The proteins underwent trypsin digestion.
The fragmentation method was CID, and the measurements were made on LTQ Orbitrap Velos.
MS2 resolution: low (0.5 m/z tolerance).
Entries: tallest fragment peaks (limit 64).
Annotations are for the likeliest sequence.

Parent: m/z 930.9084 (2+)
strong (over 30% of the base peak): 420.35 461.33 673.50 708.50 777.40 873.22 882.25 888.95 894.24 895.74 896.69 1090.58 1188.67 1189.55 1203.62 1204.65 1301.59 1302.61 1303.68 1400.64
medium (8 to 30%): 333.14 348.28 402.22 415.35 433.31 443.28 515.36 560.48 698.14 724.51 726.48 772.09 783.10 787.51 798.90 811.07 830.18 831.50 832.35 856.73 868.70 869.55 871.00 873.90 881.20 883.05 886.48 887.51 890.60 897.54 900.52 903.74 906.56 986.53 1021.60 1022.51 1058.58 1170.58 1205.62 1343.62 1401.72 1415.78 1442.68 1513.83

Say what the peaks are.
333.14 -> y3, 420.35 -> y4, 777.40 -> y7, 906.56 -> y8, 1021.60 -> y9, 1188.67 -> y10, 1301.59 -> y11, 1400.64 -> y12, 1513.83 -> y13, 348.28 -> b3, 461.33 -> b4, 560.48 -> b5, 673.50 -> b6, 402.22 -> y4-H2O, 515.36 -> y5-H2O, 1090.58 -> y10-H3PO4, 1203.62 -> y11-H3PO4, 1415.78 -> y13-H3PO4, 708.50 -> y13-H3PO4^2, 443.28 -> b4-H2O, 986.53 -> b9-H3PO4, 433.31 -> a4, 882.25 -> precursor-H3PO4^2, 1302.61 -> y11 13C, 1401.72 -> y12 13C

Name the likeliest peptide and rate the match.
EAFLVLS(+79.97)DEEDISGEK - 99%

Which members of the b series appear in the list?
b3, b4, b5 and b6.

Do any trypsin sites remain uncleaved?
None were missed.

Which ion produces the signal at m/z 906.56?
m/z: 906.56 | Ion: y8 | Description: the last 8 residues (EEDISGEK), charge 1+